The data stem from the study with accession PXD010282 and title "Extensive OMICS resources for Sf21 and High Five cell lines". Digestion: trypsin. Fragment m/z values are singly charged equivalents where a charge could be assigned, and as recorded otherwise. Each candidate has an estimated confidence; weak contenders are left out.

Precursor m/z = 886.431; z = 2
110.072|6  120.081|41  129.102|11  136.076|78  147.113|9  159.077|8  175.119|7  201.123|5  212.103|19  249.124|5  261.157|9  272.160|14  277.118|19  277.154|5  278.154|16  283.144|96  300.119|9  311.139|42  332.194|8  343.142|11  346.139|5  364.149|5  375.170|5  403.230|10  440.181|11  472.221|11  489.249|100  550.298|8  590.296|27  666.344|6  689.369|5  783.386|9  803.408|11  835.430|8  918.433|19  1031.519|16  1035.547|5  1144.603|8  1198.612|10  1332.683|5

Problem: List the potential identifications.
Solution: YFESTLIDNVTPNMK (confidence 99%)

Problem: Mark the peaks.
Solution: imm F 120.081, y1-H2O 129.102, imm Y 136.076, y1 147.113, VT internal 201.123, PN internal 212.103, FE-CO internal 249.124, FE internal 277.118, y2 278.154, a2 283.144, b2 311.139, PNM internal 343.142, FES-H2O internal 346.139, FES internal 364.149, y3-NH3 375.170, b3 440.181, y4-NH3 472.221, y4 489.249, y5 590.296, y6 689.369, y7 803.408, y8 918.433, y9 1031.519, y10 1144.603, y12 1332.683

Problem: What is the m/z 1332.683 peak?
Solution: At m/z 1332.683 the ion is y12, which denotes the last 12 residues (STLIDNVTPNMK), charge 1+.